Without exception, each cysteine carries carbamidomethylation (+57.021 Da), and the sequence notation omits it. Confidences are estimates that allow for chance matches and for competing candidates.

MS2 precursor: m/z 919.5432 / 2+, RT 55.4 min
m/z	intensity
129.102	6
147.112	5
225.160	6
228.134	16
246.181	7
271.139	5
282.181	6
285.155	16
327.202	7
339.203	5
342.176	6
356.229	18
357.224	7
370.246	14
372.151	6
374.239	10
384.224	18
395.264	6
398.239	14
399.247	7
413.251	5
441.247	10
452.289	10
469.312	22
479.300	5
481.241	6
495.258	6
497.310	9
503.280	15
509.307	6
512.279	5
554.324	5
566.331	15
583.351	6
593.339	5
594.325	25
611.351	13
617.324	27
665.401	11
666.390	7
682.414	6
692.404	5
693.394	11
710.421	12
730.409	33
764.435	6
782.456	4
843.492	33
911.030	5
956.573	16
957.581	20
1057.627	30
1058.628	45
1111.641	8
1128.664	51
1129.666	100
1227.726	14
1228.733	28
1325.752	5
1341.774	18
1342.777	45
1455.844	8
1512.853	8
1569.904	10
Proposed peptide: VGLGGLNVATIILNEQVK
Estimated confidence: 0.99
Modified residues: none | Explained intensity: 53% | Bond coverage: 14 of 17 | Source protein: Secreted protein (RAM_03835, A0A9R0NRF1) | Organism: Amycolatopsis mediterranei | Observed mass: 1837.072 Da
Identified fragments:
147.112	y1
246.181	y2
374.239	y3
503.280	y4
617.324	y5
730.409	y6
843.492	y7
956.573	y8
1057.627	y9
1128.664	y10
1227.726	y11
1341.774	y12
327.202	b4
384.224	b5
497.310	b6
611.351	b7
710.421	b8
356.229	y3-H2O
1111.641	y10-NH3
479.300	b6-H2O
593.339	b7-H2O
594.325	b7-NH3
692.404	b8-H2O
693.394	b8-NH3
764.435	b9-NH3
129.102	a2
469.312	a6
911.030	prec-NH3++
228.134	internal LN
285.155	internal GLN
342.176	internal GGLN
372.151	internal NEQ
398.239	internal LNVA

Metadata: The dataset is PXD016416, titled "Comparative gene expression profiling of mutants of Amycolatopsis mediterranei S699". Biological source: Amycolatopsis mediterranei S699. Digestion protease: trypsin. The instrument used was Q Exactive.